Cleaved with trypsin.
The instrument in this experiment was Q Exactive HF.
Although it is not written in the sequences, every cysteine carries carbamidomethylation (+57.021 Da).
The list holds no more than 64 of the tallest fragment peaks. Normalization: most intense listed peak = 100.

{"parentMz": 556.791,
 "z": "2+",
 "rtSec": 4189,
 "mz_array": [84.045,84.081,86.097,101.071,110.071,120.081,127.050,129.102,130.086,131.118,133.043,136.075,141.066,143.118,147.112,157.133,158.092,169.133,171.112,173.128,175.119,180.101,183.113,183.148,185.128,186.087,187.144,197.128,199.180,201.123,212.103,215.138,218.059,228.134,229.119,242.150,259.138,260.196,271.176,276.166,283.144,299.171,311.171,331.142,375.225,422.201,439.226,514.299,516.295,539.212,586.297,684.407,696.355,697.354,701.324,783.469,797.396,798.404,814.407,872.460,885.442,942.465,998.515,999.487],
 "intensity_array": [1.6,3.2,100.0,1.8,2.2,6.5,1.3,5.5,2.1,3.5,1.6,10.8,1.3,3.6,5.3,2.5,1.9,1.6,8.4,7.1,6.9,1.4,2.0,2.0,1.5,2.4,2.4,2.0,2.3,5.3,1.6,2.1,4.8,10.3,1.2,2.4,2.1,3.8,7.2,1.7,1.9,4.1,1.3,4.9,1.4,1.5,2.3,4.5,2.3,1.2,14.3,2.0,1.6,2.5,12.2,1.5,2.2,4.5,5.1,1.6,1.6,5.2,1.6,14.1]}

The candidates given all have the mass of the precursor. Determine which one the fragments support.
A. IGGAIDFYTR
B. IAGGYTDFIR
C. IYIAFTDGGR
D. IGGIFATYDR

Option A: IGGAIDFYTR. b and y ions matched: 12 for A, 6 for B, 2 for C and 6 for D.

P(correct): 99%
Ion assignments: {"86.097": "L/I immonium", "120.081": "F immonium", "136.075": "Y immonium", "143.118": "a2", "157.133": "int. AI-CO", "158.092": "y1-NH3", "171.112": "b2", "175.119": "y1", "185.128": "int. AI", "186.087": "int. GGA", "201.123": "int. ID-CO", "228.134": "b3", "229.119": "int. ID", "242.150": "int. GAI", "259.138": "y2-NH3", "271.176": "a4", "276.166": "y2", "299.171": "b4", "422.201": "y3-NH3", "439.226": "y3", "586.297": "y4", "701.324": "y5", "814.407": "y6", "885.442": "y7", "942.465": "y8", "999.487": "y9"}